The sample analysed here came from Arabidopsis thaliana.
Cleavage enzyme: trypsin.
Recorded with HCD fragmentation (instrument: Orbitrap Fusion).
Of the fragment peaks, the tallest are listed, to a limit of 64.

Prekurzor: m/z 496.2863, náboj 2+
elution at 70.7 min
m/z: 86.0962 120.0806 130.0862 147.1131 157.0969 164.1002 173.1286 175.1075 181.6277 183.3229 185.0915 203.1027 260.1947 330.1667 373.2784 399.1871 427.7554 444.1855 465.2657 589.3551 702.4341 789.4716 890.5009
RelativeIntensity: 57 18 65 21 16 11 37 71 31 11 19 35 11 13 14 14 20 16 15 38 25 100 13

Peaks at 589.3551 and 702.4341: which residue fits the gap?
The residue mass of leucine or isoleucine (L/I) is 113.0841, which matches the gap of 113.0790.

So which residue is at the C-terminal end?
Lysine (K).

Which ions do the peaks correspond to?
147.1131 -> y1, 260.1947 -> y2, 373.2784 -> y3, 589.3551 -> y5, 702.4341 -> y6, 789.4716 -> y7, 203.1027 -> b2, 130.0862 -> y1-NH3, 185.0915 -> b2-H2O, 175.1075 -> a2, 330.1667 -> int. LSE, 86.0962 -> imm L/I

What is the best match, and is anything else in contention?
TTSLSELLK [near certain, 99%]

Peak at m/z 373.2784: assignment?
The signal at m/z 373.2784 is annotated y3: the last 3 residues (LLK), charge 1+.

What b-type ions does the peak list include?
b2.

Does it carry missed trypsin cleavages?
No, none.